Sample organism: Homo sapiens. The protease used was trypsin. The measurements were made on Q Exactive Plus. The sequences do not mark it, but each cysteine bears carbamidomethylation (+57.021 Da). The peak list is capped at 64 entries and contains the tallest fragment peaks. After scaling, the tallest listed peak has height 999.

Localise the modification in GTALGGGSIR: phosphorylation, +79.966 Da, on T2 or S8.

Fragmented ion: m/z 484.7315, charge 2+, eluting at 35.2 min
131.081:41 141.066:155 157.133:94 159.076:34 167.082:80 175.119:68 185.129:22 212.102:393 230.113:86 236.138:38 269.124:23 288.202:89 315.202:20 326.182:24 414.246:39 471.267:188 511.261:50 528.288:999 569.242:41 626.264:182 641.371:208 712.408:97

It is on S8, making the peptide GTALGGGS(+79.97)IR. The assignment to S8 agrees with b3 at 230.113, y5 at 569.242 and y6 at 626.264, while the assignment to T2 does not.

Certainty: firm, 99%
Fragment matches: [(131.081, "a2"), (141.066, "b2-H2O"), (157.133, "int(AL-CO)"), (159.076, "b2"), (175.119, "y1"), (185.129, "int(AL)"), (212.102, "b3-H2O"), (230.113, "b3"), (236.138, "y5-H3PO4(2+)"), (288.202, "y2"), (414.246, "y4-H3PO4"), (471.267, "y5-H3PO4"), (528.288, "y6-H3PO4"), (569.242, "y5"), (626.264, "y6"), (641.371, "y7-H3PO4"), (712.408, "y8-H3PO4")]